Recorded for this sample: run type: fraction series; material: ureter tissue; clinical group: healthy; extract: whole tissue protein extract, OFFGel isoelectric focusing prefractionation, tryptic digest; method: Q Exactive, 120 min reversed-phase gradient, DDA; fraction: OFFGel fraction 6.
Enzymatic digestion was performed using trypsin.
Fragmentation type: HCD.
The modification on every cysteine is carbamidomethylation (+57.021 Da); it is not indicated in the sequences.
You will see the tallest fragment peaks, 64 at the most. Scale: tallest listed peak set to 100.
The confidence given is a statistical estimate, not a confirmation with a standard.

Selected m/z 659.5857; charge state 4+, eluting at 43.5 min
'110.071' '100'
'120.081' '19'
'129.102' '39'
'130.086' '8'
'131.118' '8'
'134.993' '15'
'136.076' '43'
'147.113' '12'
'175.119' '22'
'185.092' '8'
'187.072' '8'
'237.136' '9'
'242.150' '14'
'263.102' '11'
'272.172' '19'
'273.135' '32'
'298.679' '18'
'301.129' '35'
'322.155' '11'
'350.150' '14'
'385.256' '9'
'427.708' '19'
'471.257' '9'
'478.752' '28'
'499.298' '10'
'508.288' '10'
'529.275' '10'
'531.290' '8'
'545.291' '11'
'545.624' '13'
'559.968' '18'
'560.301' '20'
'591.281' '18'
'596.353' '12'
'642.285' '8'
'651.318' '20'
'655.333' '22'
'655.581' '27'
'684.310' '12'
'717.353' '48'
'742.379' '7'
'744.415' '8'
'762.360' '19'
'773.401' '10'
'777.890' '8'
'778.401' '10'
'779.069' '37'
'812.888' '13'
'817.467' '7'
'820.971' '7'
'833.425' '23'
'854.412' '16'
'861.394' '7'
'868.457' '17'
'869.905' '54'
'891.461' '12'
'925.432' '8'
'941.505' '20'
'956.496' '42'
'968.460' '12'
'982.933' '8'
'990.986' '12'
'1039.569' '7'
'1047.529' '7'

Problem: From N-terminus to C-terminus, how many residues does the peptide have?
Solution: Its length is 23 residues.

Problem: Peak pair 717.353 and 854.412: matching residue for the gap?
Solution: The step is 137.059; histidine (H) has residue mass 137.059 and matches it.

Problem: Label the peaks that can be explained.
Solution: 110.071 is immonium H; 717.353 is y6+; 136.076 is immonium Y; 779.069 is y21+++; 301.129 is b2+; 273.135 is a2+; 655.581 is prec-NH3++++ M+1; 833.425 is y22+++; 175.119 is y1+; 655.333 is prec-NH3++++; 427.708 is y7++; 854.412 is y7+; 242.150 is GAL internal; 891.461 is b16++; 968.460 is y8+; 990.986 is y17++; 322.155 is y5-NH3++; 531.290 is y4+; 777.890 is b14++; 187.072 is GE internal; 742.379 is b13++; 1047.529 is y18++

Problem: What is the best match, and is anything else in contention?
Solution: HYGALIGLNREQMALNHGEEQVR
How sure: very high, 99%

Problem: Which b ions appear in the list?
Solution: b2, b13, b14 and b16.